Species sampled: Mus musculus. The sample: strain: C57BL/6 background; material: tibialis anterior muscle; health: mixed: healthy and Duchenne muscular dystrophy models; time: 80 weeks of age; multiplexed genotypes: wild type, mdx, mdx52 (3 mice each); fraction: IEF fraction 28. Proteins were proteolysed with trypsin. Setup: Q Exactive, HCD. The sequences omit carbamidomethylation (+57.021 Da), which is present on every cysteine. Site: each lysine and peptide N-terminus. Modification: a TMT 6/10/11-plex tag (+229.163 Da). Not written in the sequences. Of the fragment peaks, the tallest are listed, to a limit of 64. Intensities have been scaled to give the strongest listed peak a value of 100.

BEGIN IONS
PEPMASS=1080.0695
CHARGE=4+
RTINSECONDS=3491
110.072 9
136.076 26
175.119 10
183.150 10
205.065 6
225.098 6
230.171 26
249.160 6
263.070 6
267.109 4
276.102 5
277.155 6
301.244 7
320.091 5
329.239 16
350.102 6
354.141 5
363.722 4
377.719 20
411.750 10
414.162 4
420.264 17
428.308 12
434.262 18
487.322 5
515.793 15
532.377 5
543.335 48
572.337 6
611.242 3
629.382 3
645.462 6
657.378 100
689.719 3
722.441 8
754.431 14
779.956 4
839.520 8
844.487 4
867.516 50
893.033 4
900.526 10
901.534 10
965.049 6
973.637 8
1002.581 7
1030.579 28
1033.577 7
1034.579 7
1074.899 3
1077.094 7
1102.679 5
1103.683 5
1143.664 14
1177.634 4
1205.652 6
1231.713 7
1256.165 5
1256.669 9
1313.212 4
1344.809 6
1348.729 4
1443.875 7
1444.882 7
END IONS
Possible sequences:
  VVDNPIYLSDM(ox)GAALTGAESHELQ(deam)DVLEETNILKR picked at isotope +1 (0.90)
Modifications: oxidation on M11 and deamidation on Q24
Elemental formula: C182[13C]8H309N45[15N]2O64S
Intensity explained: 75%
Cleavages seen: 22 of 34
Measured neutral mass: 4316.249 Da (M+1 peak)
Residues whose order the peaks leave open: S9-A13, T16-G17, A18-S20, H21-Q24, T30-I32
Assigned peaks: b4 (657.378) | b6 (867.516) | b3 (543.335) | b7 (1030.579) | imm. Y (136.076) | cleaved tag (230.171) | b1 (329.239) | b5 (754.431) | b8 (1143.664) | b2 (428.308) | y1 (175.119) | y20^2 (1256.669) | imm. H (110.072) | y10^2 (722.441) | a6 (839.520) | y6 (973.637) | y8 (1231.713) | y10 iso1 (1444.882) | y10 (1443.875) | a1 (301.244) | a7 (1002.581) | y3 (645.462) | internal SH (225.098) | internal IY-28 (249.160) | y9 (1344.809) | internal DM(ox) (263.070) | internal M(ox)G (205.065) | internal IY (277.155) | internal SDM(ox) (350.102) | internal ESH (354.141) | y2 (532.377) | y7 iso1 (1103.683) | y6^2 (487.322) | y7 (1102.679) | internal DM(ox)G (320.091) | internal M(ox)GA (276.102) | y21^2 (1313.212) | internal HE (267.109) | y11^2 (779.956) | y22^2 (1348.729) | y18^2 (1177.634) | a4 (629.382) | y15^3 (689.719)